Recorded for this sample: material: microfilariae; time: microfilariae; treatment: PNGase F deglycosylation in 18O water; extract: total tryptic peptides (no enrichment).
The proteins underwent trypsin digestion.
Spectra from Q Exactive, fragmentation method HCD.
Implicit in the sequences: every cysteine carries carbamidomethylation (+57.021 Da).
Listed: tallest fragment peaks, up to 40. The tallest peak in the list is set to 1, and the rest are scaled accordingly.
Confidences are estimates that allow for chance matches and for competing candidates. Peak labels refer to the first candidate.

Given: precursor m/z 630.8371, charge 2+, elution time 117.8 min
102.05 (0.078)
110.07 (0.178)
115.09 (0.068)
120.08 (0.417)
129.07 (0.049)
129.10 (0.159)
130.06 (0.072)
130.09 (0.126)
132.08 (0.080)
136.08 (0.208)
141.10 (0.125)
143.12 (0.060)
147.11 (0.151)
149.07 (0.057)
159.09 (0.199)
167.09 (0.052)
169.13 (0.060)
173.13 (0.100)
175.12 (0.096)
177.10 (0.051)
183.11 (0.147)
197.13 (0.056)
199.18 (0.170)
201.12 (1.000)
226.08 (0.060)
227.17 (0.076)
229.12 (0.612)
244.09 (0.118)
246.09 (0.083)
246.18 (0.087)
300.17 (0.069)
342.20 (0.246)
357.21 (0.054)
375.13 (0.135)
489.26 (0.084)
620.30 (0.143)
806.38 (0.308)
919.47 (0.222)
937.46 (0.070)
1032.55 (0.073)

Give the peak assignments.
102.05 = imm(E); 129.10 = y1-H2O; 130.09 = y1-NH3; 147.11 = y1; 159.09 = imm(W); 199.18 = internal LL-CO; 201.12 = a2; 226.08 = internal NE-H2O; 227.17 = internal LL; 229.12 = b2; 244.09 = internal NE; 246.09 = internal MN; 246.18 = y2; 300.17 = internal LW; 342.20 = b3; 357.21 = y3-H2O; 375.13 = internal MNE; 489.26 = y4; 620.30 = y5; 806.38 = y6; 919.47 = y7; 1032.55 = y8

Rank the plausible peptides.
DLLLWMNEVK
Assignment confidence: very strong
Other possibilities: none in contention

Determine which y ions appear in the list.
y1, y2, y4, y5, y6, y7 and y8.

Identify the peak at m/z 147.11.
m/z 147.11: y1, the last residue (K), charge 1+.

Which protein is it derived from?
Spectrin beta chain (Bma-unc-70, A0A1I9G2K0), residues 1995 to 2004 (shared; other genes: 1).